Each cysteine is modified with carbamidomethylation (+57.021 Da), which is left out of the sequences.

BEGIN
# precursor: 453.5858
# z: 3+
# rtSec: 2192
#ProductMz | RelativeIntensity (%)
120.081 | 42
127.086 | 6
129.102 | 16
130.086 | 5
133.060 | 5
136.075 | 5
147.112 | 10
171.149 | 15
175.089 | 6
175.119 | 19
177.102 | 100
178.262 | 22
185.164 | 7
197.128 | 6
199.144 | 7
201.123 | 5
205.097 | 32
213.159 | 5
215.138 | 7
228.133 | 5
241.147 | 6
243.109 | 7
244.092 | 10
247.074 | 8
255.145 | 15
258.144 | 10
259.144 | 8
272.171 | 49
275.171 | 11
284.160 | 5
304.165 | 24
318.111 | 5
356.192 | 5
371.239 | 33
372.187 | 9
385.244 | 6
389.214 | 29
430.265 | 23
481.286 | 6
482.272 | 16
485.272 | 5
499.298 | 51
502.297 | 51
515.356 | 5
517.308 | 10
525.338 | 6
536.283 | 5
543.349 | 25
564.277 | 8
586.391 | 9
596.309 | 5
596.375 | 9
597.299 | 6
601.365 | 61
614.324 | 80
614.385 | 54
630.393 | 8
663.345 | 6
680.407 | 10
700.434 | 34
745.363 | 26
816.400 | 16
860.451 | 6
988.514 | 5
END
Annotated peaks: {"y1 +R": 175.119, "y2 +P": 272.171, "y3 +V": 371.239, "y4 +Q": 499.298, "y5 +D": 614.324, "y6 +M": 745.363, "y7 +A": 816.400, "b4": 430.265, "b5 +L": 543.349, "b6 +A": 614.385, "b8 +MD": 860.451, "b9 +Q": 988.514, "y2-NH3": 255.145, "y4-H2O": 481.286, "y4-NH3": 482.272, "y5-H2O": 596.309, "y5-NH3": 597.299, "b5-H2O": 525.338, "b6-H2O": 596.375, "a5": 515.356, "a6": 586.391, "internal-VL-CO": 185.164, "internal-VP": 197.128, "internal-TV": 201.123, "internal-VL": 213.159, "internal-QV": 228.133, "internal-DQ": 244.092, "internal-MD": 247.074, "internal-AMD": 318.111, "internal-TVLA": 385.244}
Possible sequences:
1. KTTVLAMDQVPR, confident, 99%
Formula: C58H103N17O18S
Monoisotopic mass: 1357.7388 Da
Explained intensity: 47%
Source protein: NAD(P) transhydrogenase, mitochondrial (NNT, A0A096MVZ3)
Protein positions: 171-182
Neutral mass: 1357.736 Da
Residues the ladder does not order: K1-V4
Probable co-eluting peptide: GFVVINQK, charge 2, m/z 452.76; its peaks: y1 147.112, b2 205.097, y2 275.171, b3 304.165, y3 389.214, y4 502.297, y5 601.365, y6 700.434

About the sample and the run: Sample details: organism: Papio (baboon). Peptides were produced with trypsin as the protease. Data were collected with HCD fragmentation on Orbitrap Fusion Lumos.